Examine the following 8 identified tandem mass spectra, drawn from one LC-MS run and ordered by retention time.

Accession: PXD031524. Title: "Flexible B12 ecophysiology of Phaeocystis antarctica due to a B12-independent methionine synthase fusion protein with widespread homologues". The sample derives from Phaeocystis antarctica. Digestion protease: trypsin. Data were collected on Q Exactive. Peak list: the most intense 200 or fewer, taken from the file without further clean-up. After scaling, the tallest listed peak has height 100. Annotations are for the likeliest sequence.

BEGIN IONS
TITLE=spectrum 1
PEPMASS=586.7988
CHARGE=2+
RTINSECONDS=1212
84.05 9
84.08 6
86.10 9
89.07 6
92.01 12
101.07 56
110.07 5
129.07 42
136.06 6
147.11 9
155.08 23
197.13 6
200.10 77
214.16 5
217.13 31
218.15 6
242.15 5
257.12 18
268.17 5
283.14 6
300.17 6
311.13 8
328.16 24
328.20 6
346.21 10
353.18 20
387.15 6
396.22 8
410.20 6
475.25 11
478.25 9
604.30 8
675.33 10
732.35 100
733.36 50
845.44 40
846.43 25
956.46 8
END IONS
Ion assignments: immonium E-H2O at 84.05 | immonium K-NH3 at 84.08 | immonium L/I at 86.10 | a2+ at 101.07 | b2+ at 129.07 | y1+ at 147.11 | b3+ at 200.10 | internal QL-CO at 214.16 | y2+ at 218.15 | internal QL at 242.15 | internal GAQ at 257.12 | a4+ at 300.17 | b4-NH3+ at 311.13 | b4+ at 328.16 | y3-H2O+ at 328.20 | y3+ at 346.21 | y4+ at 475.25 | y9-H2O++ at 478.25 | y5+ at 604.30 | y6+ at 675.33 | y7+ at 732.35 | y7+ iso1 at 733.36 | y8+ at 845.44 | y9-NH3+ at 956.46
Suggested sequence: AGAQLGAEEQAK (confidence 99%)
PTMs: none
Calculated monoisotopic mass: 1171.5833 Da
Protein: Uncharacterized protein (PANT1444_LOCUS19509, A0A7S0I1X1)

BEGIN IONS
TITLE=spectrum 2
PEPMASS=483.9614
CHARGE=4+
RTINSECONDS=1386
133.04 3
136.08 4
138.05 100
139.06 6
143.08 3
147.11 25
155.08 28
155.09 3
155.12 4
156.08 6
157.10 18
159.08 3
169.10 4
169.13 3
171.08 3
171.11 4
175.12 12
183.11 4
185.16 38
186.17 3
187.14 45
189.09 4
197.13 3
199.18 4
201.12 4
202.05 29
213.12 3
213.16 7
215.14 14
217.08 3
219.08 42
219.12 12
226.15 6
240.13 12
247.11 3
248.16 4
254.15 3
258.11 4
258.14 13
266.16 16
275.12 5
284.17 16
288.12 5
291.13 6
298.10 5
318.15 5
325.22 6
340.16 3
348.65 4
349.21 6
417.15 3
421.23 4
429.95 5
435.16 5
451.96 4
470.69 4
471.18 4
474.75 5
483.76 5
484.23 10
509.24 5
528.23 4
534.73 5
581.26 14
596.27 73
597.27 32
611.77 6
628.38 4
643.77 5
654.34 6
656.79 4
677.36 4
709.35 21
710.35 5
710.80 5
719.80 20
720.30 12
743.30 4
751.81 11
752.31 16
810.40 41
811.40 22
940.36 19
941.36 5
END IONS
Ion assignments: immonium C(cam) at 133.04 | y1+ at 147.11 | b2-CH4SO+ at 155.08 | b2+ at 219.08 | b3-CH4SO+ at 254.15 | y2-H2O+ at 266.16 | y2+ at 284.17 | y4++ at 291.13 | b3+ at 318.15 | y5++ at 348.65 | y3+ at 421.23 | y7++ at 470.69 | y7++ iso1 at 471.18 | y8++ at 534.73 | y4+ at 581.26 | y10++ at 643.77 | b7-CH4SO+ at 654.34 | y12-CH4SO++ at 719.80 | y12-CH4SO++ iso1 at 720.30 | y12-NH3++ at 743.30 | y12++ at 751.81 | y12++ iso1 at 752.31 | y7+ at 940.36 | y7+ iso1 at 941.36
Suggested sequence: AM[Oxidation]VITDAM[Oxidation]KDEDC[Carbamidomethyl]HHK (confidence 99%)
PTMs: oxidation on M2, oxidation on M8 and carbamidomethylation on C13
Calculated monoisotopic mass: 1931.8176 Da
Protein: 60S ribosomal protein L13 (PANT1444_LOCUS20532, A0A7S0I4P0)
Likely co-fragmented peptide: GVTISC[Carbamidomethyl]TTK (2+), giving b2+ at 157.10 | y2+ at 248.16 | b3+ at 258.14 | y3+ at 349.21 | y4+ at 509.24 | y5+ at 596.27 | y6+ at 709.35 | y7+ at 810.40

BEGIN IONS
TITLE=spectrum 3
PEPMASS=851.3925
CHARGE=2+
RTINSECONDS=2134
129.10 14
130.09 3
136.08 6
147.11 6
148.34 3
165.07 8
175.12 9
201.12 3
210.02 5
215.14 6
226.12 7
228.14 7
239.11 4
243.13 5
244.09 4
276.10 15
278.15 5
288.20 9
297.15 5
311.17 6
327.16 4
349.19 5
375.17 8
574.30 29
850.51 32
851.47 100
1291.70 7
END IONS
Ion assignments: y1-H2O+ at 129.10 | y1-NH3+ at 130.09 | immonium Y at 136.08 | y1+ at 147.11 | internal PQ at 226.12 | internal QV at 228.14 | b2+ at 276.10 | y2+ at 278.15 | internal PQA at 297.15 | b3-CH4SO+ at 311.17 | y3+ at 349.19 | b3+ at 375.17 | y5+ at 574.30
Suggested sequence: M[Oxidation]QVGQYQNYPQAMK (confidence 90%)
PTMs: oxidation on M1
Calculated monoisotopic mass: 1700.7651 Da
Protein: Mitochondrial carrier protein (PANT1444_LOCUS21626, A0A7S0I611)

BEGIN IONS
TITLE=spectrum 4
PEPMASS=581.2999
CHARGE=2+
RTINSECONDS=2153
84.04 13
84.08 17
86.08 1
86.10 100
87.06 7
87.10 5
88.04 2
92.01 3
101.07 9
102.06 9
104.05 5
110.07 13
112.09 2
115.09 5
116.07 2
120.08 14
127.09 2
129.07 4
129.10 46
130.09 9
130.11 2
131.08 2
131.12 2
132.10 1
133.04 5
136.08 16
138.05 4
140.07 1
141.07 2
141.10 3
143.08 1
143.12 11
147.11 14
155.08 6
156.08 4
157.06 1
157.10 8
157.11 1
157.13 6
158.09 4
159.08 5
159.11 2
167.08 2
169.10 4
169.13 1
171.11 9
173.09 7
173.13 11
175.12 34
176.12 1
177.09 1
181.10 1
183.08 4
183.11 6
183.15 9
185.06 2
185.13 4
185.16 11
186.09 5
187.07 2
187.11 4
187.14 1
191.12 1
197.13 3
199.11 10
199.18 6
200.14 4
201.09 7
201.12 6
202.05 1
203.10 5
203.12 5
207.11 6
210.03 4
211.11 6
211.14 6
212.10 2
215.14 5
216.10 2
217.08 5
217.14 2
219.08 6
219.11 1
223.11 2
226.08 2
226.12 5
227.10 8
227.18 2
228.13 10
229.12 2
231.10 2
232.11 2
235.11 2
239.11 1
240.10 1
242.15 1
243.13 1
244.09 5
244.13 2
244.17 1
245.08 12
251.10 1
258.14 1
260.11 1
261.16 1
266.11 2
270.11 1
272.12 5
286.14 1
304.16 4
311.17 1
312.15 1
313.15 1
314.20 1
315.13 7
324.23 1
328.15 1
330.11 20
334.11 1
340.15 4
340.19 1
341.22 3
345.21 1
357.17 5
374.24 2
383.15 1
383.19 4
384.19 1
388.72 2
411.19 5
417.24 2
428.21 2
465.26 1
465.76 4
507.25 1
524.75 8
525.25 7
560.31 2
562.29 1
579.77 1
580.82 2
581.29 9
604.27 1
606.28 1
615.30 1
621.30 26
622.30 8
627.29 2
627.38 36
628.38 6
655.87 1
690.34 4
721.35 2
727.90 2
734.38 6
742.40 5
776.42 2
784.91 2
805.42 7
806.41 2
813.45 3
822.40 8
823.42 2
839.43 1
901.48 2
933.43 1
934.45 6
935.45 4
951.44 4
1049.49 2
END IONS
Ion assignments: immonium E-H2O at 84.04 | immonium K-NH3 at 84.08 | immonium L/I at 86.10 | immonium N at 87.06 | immonium L/I iso1 at 87.10 | immonium E at 102.06 | immonium M at 104.05 | y1-H2O+ at 129.10 | y1-NH3+ at 130.09 | y1-H2O+ iso1 at 130.11 | y1+ at 147.11 | a2+ at 183.15 | b2+ at 211.14 | y2-NH3+ at 244.13 | y2+ at 261.16 | internal PET at 328.15 | b3+ at 340.19 | internal ELN at 357.17 | y3+ at 374.24 | y9++ at 524.75 | y9++ iso1 at 525.25 | y6+ at 721.35 | y7+ at 822.40 | y8-H2O+ at 933.43 | y8+ at 951.44
Suggested sequence: LPETSMELNK (confidence 90%)
PTMs: none
Calculated monoisotopic mass: 1160.5747 Da
Protein: W2 domain-containing protein (PANT1444_LOCUS21774, A0A7S0I684)

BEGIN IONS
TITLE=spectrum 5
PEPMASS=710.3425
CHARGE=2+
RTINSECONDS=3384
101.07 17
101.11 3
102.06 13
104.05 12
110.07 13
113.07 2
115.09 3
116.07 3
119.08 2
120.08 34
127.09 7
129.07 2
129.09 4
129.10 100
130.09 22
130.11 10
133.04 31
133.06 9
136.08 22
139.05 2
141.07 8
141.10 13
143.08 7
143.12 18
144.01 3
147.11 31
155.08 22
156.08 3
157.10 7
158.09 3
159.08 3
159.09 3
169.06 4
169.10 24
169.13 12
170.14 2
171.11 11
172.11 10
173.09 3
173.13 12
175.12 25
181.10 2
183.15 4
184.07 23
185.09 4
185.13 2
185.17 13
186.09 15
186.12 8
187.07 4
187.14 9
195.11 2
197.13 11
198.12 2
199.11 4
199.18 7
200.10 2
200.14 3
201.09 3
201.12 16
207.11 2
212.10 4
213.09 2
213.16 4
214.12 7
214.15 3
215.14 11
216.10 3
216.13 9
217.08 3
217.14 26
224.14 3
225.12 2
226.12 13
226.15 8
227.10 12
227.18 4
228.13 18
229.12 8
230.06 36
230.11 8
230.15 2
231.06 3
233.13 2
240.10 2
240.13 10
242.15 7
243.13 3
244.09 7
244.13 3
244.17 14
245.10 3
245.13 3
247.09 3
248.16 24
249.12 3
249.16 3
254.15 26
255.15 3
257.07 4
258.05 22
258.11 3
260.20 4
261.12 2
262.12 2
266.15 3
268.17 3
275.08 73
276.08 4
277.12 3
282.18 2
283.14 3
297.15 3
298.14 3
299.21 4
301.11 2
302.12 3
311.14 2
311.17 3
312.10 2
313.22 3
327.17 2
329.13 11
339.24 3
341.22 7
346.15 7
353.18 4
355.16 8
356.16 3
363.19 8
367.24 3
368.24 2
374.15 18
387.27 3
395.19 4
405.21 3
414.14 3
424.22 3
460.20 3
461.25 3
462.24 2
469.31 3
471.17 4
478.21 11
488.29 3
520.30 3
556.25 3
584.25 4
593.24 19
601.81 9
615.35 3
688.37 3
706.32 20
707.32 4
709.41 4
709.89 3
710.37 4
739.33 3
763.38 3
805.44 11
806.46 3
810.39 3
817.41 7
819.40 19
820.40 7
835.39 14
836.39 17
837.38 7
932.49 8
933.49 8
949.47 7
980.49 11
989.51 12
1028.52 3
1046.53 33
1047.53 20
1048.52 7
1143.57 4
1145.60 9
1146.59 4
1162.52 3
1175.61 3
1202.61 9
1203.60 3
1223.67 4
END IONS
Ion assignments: immonium K at 101.11 | y1-H2O+ at 129.10 | y1-NH3+ at 130.09 | y1-H2O+ iso1 at 130.11 | a1+ at 133.04 | y1+ at 147.11 | internal VGG at 214.12 | internal GGI at 228.13 | y2-H2O+ at 230.15 | a2+ at 247.09 | y2+ at 248.16 | b2-H2O+ at 257.07 | b2-NH3+ at 258.05 | b2+ at 275.08 | b2+ iso1 at 276.08 | internal GGIL at 341.22 | a3+ at 346.15 | y3+ at 363.19 | b3+ at 374.15 | b4-NH3+ at 414.14 | y4-H2O+ at 460.20 | b5-NH3+ at 471.17 | y4+ at 478.21 | b6-NH3+ at 584.25 | y5+ at 593.24 | y6+ at 706.32 | y6+ iso1 at 707.32 | y7+ at 819.40 | y7+ iso1 at 820.40 | y8+ at 932.49 | y8+ iso1 at 933.49 | y9+ at 989.51 | y10-H2O+ at 1028.52 | y10+ at 1046.53 | y10+ iso1 at 1047.53 | y11+ at 1145.60 | y11+ iso1 at 1146.59
Suggested sequence: C[Carbamidomethyl]NVGGILLDDDTK (confidence 99%)
PTMs: carbamidomethylation on C1
Calculated monoisotopic mass: 1418.6711 Da
Protein: Peptidase S9 prolyl oligopeptidase catalytic domain-containing protein (PANT1444_LOCUS16747, A0A7S0HU05)

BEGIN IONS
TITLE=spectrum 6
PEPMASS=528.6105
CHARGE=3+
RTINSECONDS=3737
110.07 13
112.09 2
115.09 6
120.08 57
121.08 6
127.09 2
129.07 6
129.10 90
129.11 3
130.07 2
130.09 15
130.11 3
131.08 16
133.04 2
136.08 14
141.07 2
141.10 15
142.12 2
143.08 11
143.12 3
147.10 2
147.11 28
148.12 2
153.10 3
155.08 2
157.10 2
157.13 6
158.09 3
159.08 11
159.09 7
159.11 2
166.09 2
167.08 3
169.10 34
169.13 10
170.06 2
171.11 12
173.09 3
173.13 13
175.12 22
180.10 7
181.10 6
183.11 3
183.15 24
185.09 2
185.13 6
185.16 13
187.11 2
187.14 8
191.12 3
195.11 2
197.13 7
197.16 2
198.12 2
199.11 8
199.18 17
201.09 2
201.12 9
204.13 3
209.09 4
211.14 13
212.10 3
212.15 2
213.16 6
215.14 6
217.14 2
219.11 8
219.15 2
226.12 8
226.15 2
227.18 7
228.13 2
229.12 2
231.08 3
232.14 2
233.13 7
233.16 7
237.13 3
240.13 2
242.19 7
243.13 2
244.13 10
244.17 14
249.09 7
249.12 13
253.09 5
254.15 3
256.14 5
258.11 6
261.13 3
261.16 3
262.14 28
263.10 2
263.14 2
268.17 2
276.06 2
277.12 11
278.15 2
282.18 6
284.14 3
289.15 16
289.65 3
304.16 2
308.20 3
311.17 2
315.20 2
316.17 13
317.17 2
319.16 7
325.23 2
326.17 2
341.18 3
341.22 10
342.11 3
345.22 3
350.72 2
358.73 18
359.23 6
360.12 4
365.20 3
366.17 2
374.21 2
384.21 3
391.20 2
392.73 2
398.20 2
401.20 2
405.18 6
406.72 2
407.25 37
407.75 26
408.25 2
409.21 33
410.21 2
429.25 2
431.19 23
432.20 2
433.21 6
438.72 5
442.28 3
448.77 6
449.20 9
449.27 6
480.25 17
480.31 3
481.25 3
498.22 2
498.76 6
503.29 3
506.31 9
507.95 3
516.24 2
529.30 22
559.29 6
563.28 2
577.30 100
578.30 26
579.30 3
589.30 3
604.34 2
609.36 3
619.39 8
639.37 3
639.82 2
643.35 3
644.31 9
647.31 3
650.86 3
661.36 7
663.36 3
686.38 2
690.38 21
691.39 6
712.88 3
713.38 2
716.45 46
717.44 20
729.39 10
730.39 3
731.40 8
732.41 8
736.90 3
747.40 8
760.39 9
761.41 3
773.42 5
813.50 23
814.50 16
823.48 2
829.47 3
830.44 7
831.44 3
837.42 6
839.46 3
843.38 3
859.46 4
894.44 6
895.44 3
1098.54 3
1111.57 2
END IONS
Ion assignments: immonium F at 120.08 | immonium F iso1 at 121.08 | y1-H2O+ at 129.10 | y1-NH3+ at 130.09 | y1+ at 147.11 | y1+ iso1 at 148.12 | b2+ at 242.19 | y2-H2O+ at 244.13 | y2+ at 262.14 | y2+ iso1 at 263.14 | internal LPA at 282.18 | y5++ at 289.15 | y5++ iso1 at 289.65 | internal PAF at 316.17 | internal PAF iso1 at 317.17 | b6-H2O++ at 365.20 | b6++ at 374.21 | y3-H2O+ at 391.20 | internal FEQ at 405.18 | y3+ at 409.21 | y3+ iso1 at 410.21 | internal LPAF at 429.25 | internal PAFD at 431.19 | internal PAFD iso1 at 432.20 | b7-H2O++ at 438.72 | y4+ at 480.25 | y4+ iso1 at 481.25 | y5-H2O+ at 559.29 | y5+ at 577.30 | y5+ iso1 at 578.30 | y5+ iso2 at 579.30 | y6+ at 690.38 | y6+ iso1 at 691.39 | b6-H2O+ at 729.39 | b6+ at 747.40 | y7-CH4SO+ at 773.42 | b7-CH4SO+ at 830.44 | b7-CH4SO+ iso1 at 831.44 | y7+ at 837.42 | b7+ at 894.44 | b7+ iso1 at 895.44
Suggested sequence: IKFEQTM[Oxidation]LPAFDK (confidence 99%)
PTMs: oxidation on M7
Calculated monoisotopic mass: 1582.8065 Da
Protein: Uncharacterized protein (PANT1444_LOCUS3472, A0A7S0E3T2)

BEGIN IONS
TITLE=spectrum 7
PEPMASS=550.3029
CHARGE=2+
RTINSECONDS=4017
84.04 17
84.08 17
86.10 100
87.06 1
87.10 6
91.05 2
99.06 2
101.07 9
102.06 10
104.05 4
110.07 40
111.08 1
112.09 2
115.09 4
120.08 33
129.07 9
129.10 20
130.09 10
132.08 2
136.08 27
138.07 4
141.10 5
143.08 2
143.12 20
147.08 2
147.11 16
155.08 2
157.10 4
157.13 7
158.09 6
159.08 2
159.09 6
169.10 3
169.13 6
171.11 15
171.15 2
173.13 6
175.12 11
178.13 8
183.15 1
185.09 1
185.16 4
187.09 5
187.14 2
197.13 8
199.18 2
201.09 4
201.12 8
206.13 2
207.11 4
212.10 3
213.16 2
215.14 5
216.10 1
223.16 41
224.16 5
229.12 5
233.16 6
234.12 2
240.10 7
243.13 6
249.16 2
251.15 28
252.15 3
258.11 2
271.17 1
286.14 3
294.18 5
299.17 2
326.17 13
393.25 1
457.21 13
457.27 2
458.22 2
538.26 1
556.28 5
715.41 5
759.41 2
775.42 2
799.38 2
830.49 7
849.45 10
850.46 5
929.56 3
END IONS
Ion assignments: immonium E-H2O at 84.04 | immonium K-NH3 at 84.08 | immonium L/I at 86.10 | immonium L/I iso1 at 87.10 | immonium E at 102.06 | immonium M at 104.05 | immonium H at 110.07 | immonium H iso1 at 111.08 | immonium F at 120.08 | y1-H2O+ at 129.10 | y1-NH3+ at 130.09 | y1+ at 147.11 | internal PV-CO at 169.13 | internal PV at 197.13 | internal VE-CO at 201.12 | a2+ at 223.16 | a2+ iso1 at 224.16 | internal VE at 229.12 | b2+ at 251.15 | b2+ iso1 at 252.15 | y2+ at 294.18 | internal PVE at 326.17 | y3+ at 393.25 | internal PVEM at 457.21 | internal PVEM iso1 at 458.22 | internal PVEMV at 556.28 | y7+ at 849.45 | y7+ iso1 at 850.46
Suggested sequence: HLPVEMVFK (confidence 90%)
PTMs: none
Calculated monoisotopic mass: 1098.5896 Da
Protein: Large ribosomal subunit protein uL6 alpha-beta domain-containing protein (PANT1444_LOCUS13911, A0A7S0HTH0)

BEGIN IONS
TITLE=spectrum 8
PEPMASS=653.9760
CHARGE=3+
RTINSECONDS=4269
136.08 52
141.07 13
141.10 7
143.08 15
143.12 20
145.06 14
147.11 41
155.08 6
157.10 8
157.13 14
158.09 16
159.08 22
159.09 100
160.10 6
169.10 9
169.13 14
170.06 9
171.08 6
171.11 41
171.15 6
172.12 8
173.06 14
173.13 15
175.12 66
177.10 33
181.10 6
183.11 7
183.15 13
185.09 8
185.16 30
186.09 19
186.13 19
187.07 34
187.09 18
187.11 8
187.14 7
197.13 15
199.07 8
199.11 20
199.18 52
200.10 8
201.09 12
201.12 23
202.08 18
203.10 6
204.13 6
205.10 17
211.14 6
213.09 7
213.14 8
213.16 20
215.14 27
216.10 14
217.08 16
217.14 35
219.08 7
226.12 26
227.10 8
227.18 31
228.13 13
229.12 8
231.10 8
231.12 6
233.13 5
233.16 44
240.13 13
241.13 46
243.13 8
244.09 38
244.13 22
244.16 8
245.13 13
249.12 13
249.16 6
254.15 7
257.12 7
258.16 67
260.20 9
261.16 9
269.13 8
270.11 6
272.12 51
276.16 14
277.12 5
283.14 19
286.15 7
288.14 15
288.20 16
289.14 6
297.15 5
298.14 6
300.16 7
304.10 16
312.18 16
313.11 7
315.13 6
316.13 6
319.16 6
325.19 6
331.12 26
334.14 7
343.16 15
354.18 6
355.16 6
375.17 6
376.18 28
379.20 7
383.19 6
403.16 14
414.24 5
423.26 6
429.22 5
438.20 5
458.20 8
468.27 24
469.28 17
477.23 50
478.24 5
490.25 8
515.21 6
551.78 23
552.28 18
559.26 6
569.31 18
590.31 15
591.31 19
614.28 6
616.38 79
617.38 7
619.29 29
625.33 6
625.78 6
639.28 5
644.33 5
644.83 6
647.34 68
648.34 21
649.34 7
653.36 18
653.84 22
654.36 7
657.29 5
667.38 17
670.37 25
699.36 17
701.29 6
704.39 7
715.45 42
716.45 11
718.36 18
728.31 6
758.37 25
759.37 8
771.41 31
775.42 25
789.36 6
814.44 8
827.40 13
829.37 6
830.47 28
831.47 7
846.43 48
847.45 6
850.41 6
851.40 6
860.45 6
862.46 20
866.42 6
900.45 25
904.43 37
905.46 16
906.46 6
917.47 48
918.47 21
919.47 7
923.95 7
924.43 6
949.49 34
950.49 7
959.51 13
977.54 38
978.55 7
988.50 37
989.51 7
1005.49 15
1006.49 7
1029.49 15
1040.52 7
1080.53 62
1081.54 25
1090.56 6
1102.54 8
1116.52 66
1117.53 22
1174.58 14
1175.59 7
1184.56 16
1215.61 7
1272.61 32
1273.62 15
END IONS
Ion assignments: a2+ at 145.06 | y1+ at 147.11 | immonium W at 159.09 | immonium W iso1 at 160.10 | b2+ at 173.06 | internal TGG at 216.10 | internal VAG at 228.13 | internal AGD at 244.09 | a3+ at 244.13 | internal AQG at 257.12 | b3+ at 272.12 | internal AGDA at 315.13 | y3+ at 319.16 | internal TGGD at 331.12 | b4+ at 343.16 | y4+ at 376.18 | y8-H2O++ at 379.20 | internal AAEW at 458.20 | y5+ at 477.23 | b6+ at 515.21 | y6+ at 590.31 | b8-H2O+ at 639.28 | y7+ at 647.34 | y7+ iso1 at 648.34 | y7+ iso2 at 649.34 | b8+ at 657.29 | y8-NH3+ at 758.37 | y8-NH3+ iso1 at 759.37 | y9+ at 846.43 | y10-NH3+ at 900.45 | y10+ at 917.47 | y10+ iso1 at 918.47 | y10+ iso2 at 919.47 | y11+ at 988.50 | y11+ iso1 at 989.51 | y12+ at 1174.58 | y12+ iso1 at 1175.59
Suggested sequence: GDVAGDAAEWAAAQGITGGDK (confidence 99%)
PTMs: none
Calculated monoisotopic mass: 1958.8970 Da
Protein: RRM domain-containing protein (PANT1444_LOCUS3786, A0A7S0E5N5)